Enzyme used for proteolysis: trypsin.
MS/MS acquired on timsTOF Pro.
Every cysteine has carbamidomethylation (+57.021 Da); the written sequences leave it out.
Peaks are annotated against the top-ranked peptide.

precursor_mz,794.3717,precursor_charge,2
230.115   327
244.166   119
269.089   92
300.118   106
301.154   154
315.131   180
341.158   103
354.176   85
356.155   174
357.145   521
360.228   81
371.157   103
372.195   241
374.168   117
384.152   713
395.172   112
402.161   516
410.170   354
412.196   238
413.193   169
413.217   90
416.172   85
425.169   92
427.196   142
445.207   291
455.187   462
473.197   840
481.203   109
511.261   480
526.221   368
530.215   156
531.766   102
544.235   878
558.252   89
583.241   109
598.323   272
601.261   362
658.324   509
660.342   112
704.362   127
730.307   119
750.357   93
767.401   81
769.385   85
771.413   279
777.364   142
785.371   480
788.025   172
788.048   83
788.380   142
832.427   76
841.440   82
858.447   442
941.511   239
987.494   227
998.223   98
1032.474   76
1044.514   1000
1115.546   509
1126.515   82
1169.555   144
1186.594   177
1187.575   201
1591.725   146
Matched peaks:
341.16,y3 +NHA
412.20,y4 +A
511.26,y5 +V
658.32,y6 +F
771.41,y7 +L
858.45,y8 +S
987.49,y9 +E
1044.51,y10 +G
1115.55,y11 +A
1186.59,y12 +A
402.16,b5
473.20,b6 +A
544.24,b7 +A
601.26,b8 +G
730.31,b9 +E
395.17,y4-NH3
1169.56,y12-NH3
384.15,b5-H2O
455.19,b6-H2O
526.22,b7-H2O
583.24,b8-H2O
374.17,a5
445.21,a6
785.37,p-H2O++
230.12,internal TGA
360.23,internal LFV
Best match: GDTGAAAGESLFVANHA
Match probability: 99%
Elemental formula: C67H102N20O25
Calculated monoisotopic mass: 1586.7325 Da
Intensity explained: 64%
Bonds covered: 10 of 16
Order not fixed by the main ion series: G1-A5, N15-A17